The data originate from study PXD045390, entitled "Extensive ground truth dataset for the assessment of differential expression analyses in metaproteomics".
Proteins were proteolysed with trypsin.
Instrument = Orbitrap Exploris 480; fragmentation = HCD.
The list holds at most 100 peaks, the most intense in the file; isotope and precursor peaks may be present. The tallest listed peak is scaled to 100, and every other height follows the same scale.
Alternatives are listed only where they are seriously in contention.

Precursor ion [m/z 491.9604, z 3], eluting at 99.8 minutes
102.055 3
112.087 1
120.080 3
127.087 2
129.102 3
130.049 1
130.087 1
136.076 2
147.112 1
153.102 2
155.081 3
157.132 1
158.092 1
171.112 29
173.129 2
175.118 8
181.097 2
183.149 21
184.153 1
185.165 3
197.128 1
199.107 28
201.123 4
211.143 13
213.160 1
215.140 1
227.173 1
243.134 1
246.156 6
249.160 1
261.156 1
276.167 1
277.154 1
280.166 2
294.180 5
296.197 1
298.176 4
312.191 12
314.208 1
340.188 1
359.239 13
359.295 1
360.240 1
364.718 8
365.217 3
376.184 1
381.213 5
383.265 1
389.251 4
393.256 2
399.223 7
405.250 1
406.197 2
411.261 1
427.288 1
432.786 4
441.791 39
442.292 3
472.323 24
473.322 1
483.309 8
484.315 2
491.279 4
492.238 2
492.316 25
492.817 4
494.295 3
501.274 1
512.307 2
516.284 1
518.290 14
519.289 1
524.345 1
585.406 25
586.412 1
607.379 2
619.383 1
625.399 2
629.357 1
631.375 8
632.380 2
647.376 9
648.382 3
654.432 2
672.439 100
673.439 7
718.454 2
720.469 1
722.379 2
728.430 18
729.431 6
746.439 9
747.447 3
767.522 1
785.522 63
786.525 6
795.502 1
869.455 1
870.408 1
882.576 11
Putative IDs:
1) KLYIEVPLELTR [90%]
Molecular formula: C69H116N16O19; Calculated monoisotopic mass: 1472.8603 Da; Precursor error: -0.6 ppm; Matched intensity: 17%; From protein: Putative S-adenosyl-L-methionine (SAM)-MTase (RL0808, Q7WYS5); Location: 137-148; Taxon: Rhizobium johnstonii
Identified fragments: 102.055 [Imm-E]; 112.087 [Imm-R-NH3]; 136.076 [Imm-Y]; 158.092 [y1-NH3]; 175.118 [y1]; 276.167 [y2]; 364.718 [y6(2+)]; 365.217 [y6(2+) isotope]; 389.251 [y3]; 405.250 [b3]; 518.290 [y4]; 519.289 [y4 isotope]; 619.383 [a5]; 629.357 [b5-H2O]; 631.375 [y5]; 632.380 [y5 isotope]; 647.376 [b5]; 648.382 [b5 isotope]; 718.454 [a6]; 728.430 [y6]; 729.431 [y6 isotope]; 746.439 [b6]; 747.447 [b6 isotope]
Likely co-fragmented peptide: TPLSLLLAR/2 at m/z 492.32, with 199.107 [b2]; 246.156 [y2]; 312.191 [b3]; 359.239 [y3]; 399.223 [b4]; 472.323 [y4]; 512.307 [b5]; 585.406 [y5]; 672.439 [y6]; 785.522 [y7]; 882.576 [y8]